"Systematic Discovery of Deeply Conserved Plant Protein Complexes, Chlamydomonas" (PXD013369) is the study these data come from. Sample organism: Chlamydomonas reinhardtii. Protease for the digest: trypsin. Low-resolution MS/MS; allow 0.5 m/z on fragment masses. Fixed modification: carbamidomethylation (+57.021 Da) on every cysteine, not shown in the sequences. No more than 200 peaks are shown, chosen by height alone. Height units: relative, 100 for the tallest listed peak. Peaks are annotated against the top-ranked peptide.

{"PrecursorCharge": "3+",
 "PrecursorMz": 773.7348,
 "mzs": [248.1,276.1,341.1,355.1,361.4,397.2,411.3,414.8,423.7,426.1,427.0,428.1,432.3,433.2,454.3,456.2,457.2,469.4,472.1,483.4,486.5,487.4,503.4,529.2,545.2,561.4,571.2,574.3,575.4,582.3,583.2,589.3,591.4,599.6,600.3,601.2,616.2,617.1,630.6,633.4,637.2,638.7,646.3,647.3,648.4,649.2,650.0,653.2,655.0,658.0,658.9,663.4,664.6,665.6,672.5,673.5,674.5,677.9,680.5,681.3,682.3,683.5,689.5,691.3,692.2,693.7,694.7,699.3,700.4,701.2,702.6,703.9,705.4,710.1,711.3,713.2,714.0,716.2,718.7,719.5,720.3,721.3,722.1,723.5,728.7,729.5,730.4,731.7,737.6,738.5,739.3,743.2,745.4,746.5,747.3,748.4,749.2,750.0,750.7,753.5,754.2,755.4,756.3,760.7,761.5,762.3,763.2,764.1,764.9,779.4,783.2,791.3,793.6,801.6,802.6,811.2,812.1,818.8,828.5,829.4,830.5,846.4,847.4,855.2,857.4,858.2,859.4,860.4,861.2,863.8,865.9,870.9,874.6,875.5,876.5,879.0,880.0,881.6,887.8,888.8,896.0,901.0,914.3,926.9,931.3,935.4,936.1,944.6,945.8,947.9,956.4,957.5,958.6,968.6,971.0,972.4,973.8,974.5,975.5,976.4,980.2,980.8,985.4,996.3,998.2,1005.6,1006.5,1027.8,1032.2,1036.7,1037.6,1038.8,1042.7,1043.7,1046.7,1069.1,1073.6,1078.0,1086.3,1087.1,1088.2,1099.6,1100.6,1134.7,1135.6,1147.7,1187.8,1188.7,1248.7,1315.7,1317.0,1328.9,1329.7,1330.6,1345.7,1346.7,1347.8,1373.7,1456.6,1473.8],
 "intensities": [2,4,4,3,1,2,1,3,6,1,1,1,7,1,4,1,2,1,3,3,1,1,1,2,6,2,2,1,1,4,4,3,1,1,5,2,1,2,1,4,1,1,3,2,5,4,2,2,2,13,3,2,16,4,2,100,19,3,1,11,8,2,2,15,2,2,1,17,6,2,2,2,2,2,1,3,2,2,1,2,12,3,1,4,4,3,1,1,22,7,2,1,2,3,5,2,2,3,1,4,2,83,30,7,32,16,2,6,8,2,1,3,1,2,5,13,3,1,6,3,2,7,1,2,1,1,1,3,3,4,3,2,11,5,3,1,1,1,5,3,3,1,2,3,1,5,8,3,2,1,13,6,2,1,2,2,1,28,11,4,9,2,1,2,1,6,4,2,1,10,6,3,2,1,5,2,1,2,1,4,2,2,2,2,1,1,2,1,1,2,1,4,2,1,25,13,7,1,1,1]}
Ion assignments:
248.1,y2
432.3,y4
761.5,y7
874.6,y8
1005.6,y9
1134.7,y10
1345.7,y12
673.5,y12^2
737.6,y13^2
811.2,y14^2
896.0,y16^2
600.3,b6
699.3,b7
846.4,b8
974.5,b9
658.0,b12^2
980.2,b18^2
1036.7,b19^2
664.6,y12-H2O^2
397.2,b4-NH3
582.3,b6-H2O
681.3,b7-H2O
956.4,b9-H2O
433.2,y4 iso1
601.2,b6 iso1
700.4,b7 iso1
847.4,b8 iso1
875.5,y8 iso1
975.5,b9 iso1
1006.5,y9 iso1
1135.6,y10 iso1
1346.7,y12 iso1
Best hit: QVSVDAVFQPNEMIDTIAITK
How sure: confident
Modifications: none
Elemental formula: C102H167N25O34S
Monoisotopic mass: 2318.1828 Da
Mass error: -0.1 ppm
Matched intensity: 41%
Backbone bonds with an ion: 12 of 20
Residues the ladder does not order: Q1-D5, P10-N11, D15-I17, T20-K21